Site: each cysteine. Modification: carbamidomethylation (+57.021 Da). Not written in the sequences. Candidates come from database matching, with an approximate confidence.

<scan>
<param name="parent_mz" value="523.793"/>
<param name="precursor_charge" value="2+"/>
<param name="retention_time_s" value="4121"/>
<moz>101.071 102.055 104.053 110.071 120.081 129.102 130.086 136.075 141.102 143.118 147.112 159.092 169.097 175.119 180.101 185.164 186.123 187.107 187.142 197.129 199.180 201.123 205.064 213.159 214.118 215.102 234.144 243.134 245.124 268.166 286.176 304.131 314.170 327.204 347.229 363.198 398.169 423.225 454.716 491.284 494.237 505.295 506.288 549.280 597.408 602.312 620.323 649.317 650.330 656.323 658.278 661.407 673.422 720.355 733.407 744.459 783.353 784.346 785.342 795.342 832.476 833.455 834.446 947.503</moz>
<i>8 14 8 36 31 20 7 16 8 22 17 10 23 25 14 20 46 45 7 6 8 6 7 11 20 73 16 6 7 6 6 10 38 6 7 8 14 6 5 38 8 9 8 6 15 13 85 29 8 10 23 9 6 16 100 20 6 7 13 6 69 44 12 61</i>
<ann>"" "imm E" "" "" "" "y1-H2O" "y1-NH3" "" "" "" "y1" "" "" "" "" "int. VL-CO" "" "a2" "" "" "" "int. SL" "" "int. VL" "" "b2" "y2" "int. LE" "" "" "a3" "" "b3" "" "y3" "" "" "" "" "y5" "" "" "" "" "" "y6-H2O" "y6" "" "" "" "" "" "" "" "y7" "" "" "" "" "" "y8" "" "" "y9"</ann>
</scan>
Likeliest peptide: VDVLEGSLSK
Estimated probability: 90%
Modifications: none | Formula: C45H79N11O17 | Calculated monoisotopic mass: 1045.5655 Da | Bonds covered: 8 of 9 | Protein match: Uncharacterized protein (RL1150, Q1MK61) | Position in protein: 146-155 | Protein's organism: Rhizobium johnstonii | Precursor neutral mass: 1045.571 Da | Residues whose order the peaks leave open: G6-S7
Another precursor seems to contribute: NVLAPEFEK (2+), giving 214.118 = b2 | 327.204 = b3 | 423.225 = y3 | 649.317 = y5 | 720.355 = y6

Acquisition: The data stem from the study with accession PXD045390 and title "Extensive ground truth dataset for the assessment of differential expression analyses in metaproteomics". Digestion enzyme: trypsin. Instrument = Orbitrap Exploris 480; fragmentation = HCD.